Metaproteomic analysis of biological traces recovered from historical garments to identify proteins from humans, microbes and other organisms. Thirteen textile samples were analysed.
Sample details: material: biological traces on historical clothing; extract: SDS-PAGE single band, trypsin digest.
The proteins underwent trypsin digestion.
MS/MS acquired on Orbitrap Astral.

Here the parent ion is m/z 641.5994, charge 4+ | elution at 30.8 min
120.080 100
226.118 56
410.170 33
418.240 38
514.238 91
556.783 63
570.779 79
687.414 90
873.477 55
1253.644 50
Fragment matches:
b8++ 514.238
y7 687.414
b9++ 570.779
int. PQ 226.118
y9 873.477
b10 1253.644
y4 418.240
Potential peptides:
1) HRYEVNNNLLPQLVDAGLVVSGR [90%]
Modifications: none
Elemental formula: C112H183N35O34
Error: +0.7 ppm
Matched intensity: 70%
Bonds covered: 6 of 22
Residues the ladder does not order: H1-N8, P11-V14, D15-A16, G17-V19, V20-R23